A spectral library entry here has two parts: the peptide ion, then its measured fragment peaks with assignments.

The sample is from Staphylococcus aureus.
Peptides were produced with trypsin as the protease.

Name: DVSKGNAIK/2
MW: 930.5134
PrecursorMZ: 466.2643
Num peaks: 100
68.534 47
68.539 21
68.543 27
68.546 29
68.549 12
70.066 163
72.082 163 Imm-V
74.061 16
84.045 36
84.081 395 Imm-K-NH3
86.097 385 Imm-L/I
87.056 19 Imm-N
88.040 38 a1
101.108 29 Imm-K
110.072 33
115.088 11
120.588 11
127.087 14
129.103 755 y1-H2O
130.087 229 y1-NH3
142.087 28
143.082 40
147.113 407 y1
159.113 11
169.098 24
169.134 26
170.082 15
171.077 35
175.120 34
185.130 14 int(AI)
187.108 999 a2
188.104 44
197.129 26
197.166 55
198.123 23 int(SK-H2O)
199.109 43
214.192 12
215.103 203 b2
216.101 38
216.134 121 int(SK)
225.161 14
226.119 25
226.156 15
227.103 68
237.996 41
242.187 22 y2-H2O
243.109 42 int(GNA)
244.166 56
256.006 59
260.198 48 y2
274.555 12
289.164 20
302.135 26 b3
315.701 36 y6++
328.200 21
331.234 16 y3
350.210 14 y7-H2O++
354.178 21
356.193 43 int(GNAI)
359.217 316 y7++
361.027 17
363.026 24
371.205 31 int(KGNA)
376.197 23
387.196 19 int(SKGN)
399.748 19 y8-H2O++
404.740 15
407.689 65
408.751 127 y8++
413.744 24
416.695 250
430.240 28
440.227 30
441.210 36
445.280 15 y4
457.260 56 prec-H2O++
457.752 118 prec-NH3++
458.239 92
459.237 15
478.259 20
484.292 31
500.839 15
502.300 222 y5
536.281 15
543.324 29
554.296 20
571.323 53
572.318 17
590.812 19
606.286 108
619.313 49
630.394 66 y6
655.304 19 b7-NH3
672.334 100 b7
690.354 195
717.303 27
717.426 325 y7
735.333 36
803.430 70
956.619 13
Probability: 99%

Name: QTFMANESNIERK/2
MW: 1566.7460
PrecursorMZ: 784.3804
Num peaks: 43
108.845 74
112.051 377
120.081 367 Imm-F
129.103 88 y1-H2O
136.062 999
140.071 112
143.608 89
152.057 331
175.119 98
178.052 103
202.120 103 a2
210.027 166
212.103 154 b2-H2O
216.089 228
222.202 117
230.114 260 b2
299.375 91
303.214 176 y2
306.047 85
315.996 89
342.147 173
359.174 98 b3-H2O
360.156 123 b3-NH3
377.180 91 b3
379.938 87
415.200 212
432.256 106 y3
476.018 153
491.194 105 b4-NH3
493.045 172
669.824 138 y11++
720.346 96 y12++
746.422 302 y6
766.872 170
767.359 130
775.378 651 prec-H2O++
775.871 876 prec-NH3++
989.499 442 y8
1015.700 116
1043.518 110 y9-NH3
1060.538 579 y9
1191.584 374 y10
1338.652 422 y11
Probability: 99%

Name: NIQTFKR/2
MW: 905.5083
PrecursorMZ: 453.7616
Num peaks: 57
69.070 37
70.066 94
72.082 113
74.061 44 Imm-T
77.183 29
84.045 62 Imm-Q-NH3
84.081 185 Imm-K-NH3
86.097 646 Imm-L/I
87.056 52 a1
88.040 157
101.071 132 Imm-Q
102.055 36
110.072 106
112.088 30 Imm-R-NH3
114.092 28
120.081 33 Imm-F
129.103 354
130.087 59
133.044 46
136.076 43
141.103 37
147.113 96
155.118 135
159.114 33
175.119 192 y1
183.113 121
187.144 31
197.129 24
200.140 999 a2
200.158 50
225.058 27
228.135 128 b2
242.149 40 int(IQ)
276.170 31 y4++
296.572 28
322.679 37
331.191 90 y5-H2O++
331.686 146 y5-NH3++
339.167 30 b3-NH3
340.197 98 y5++
356.193 36 b3
392.724 46
393.219 51
396.740 102 y6++
401.731 188
407.737 39
412.763 33
422.244 30
436.247 40
445.249 63 prec-NH3++
450.282 70 y3
494.245 32
551.332 214 y4
661.374 45 y5-H2O
662.364 85 y5-NH3
679.390 444 y5
802.460 53
Probability: 98%